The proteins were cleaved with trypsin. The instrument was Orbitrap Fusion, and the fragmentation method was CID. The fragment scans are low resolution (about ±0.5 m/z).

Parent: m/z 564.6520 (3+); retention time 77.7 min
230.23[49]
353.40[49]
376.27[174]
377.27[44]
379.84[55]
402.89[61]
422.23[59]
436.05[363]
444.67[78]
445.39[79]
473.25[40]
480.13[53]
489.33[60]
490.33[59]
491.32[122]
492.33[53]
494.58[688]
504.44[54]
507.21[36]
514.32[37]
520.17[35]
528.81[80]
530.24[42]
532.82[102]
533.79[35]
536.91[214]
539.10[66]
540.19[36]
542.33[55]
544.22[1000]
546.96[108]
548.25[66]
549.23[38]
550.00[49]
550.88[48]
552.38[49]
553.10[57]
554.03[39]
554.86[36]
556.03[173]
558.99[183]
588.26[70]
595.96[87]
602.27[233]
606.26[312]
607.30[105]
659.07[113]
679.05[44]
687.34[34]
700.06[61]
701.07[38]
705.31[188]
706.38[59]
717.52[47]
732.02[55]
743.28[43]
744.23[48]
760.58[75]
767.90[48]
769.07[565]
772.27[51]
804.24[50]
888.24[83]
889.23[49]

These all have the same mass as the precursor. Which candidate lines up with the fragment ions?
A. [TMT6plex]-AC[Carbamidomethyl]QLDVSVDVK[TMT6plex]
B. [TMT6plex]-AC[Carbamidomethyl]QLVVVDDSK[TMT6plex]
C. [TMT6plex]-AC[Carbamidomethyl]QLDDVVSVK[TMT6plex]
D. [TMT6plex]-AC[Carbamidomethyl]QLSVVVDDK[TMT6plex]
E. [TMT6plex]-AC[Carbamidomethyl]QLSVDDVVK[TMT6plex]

D; [TMT6plex]-AC[Carbamidomethyl]QLSVVVDDK[TMT6plex]. b and y ion matches: 2 for A, 2 for B, 3 for C, 9 for D and 5 for E.

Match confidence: near certain
Peaks accounted for: 376.27 (y1), 491.32 (y2), 606.26 (y3), 705.31 (y4), 552.38 (y8²⁺), 888.24 (b6), 494.58 (b7²⁺), 544.22 (b8²⁺), 659.07 (b10²⁺), 473.25 (y2-H2O), 436.05 (b6-H2O²⁺), 558.99 (precursor-H2O³⁺), 377.27 (y1 isotope), 492.33 (y2 isotope), 607.30 (y3 isotope), 706.38 (y4 isotope), 889.23 (b6 isotope)